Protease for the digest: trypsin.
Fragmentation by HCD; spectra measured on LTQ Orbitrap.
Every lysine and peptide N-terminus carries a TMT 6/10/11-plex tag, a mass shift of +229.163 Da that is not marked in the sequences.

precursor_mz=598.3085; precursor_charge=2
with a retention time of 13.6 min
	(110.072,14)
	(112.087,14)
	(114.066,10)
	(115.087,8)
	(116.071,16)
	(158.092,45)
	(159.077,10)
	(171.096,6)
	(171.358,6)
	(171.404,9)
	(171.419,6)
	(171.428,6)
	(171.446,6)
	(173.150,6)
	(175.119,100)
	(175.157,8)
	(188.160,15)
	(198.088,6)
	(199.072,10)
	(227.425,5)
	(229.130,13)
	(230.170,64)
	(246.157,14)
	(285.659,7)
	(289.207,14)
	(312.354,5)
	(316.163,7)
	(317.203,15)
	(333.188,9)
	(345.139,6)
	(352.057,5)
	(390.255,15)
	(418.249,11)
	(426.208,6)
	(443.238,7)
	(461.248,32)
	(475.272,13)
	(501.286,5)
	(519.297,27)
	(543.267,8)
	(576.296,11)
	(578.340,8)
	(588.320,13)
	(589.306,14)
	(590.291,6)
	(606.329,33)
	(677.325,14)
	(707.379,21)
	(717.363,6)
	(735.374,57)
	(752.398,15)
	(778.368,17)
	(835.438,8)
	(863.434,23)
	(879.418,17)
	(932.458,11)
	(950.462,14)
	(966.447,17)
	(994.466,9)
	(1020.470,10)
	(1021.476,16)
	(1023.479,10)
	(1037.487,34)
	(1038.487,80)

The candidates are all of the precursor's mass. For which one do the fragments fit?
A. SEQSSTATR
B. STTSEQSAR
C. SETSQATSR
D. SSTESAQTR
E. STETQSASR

Answer: B, STTSEQSAR. In terms of matched b and y ions, the counts are 3 for A, 15 for B, 3 for C, 3 for D and 7 for E.

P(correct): 99%
Annotation:
y1+: 175.12
tag ion: 230.17
b5+: 735.37
y1-NH3+: 158.09
b4+: 606.33
y4+: 461.25
b3+: 519.30
b6+: 863.43
a5+: 707.38
y8+: 879.42
y7+: 778.37
b1+: 317.20
a2+: 390.26
parent-H2O++: 589.31
a1+: 289.21
imm R-NH3: 112.09
y6+: 677.33
y2+: 246.16
b7+: 950.46
b4-H2O+: 588.32
y2-NH3+: 229.13
b2+: 418.25
b7-H2O+: 932.46
int SA: 159.08
y3+: 333.19
a6+: 835.44
y4-H2O+: 443.24
y3-NH3+: 316.16
y5+: 590.29
int SEQ: 345.14
b5-H2O+: 717.36
b3-H2O+: 501.29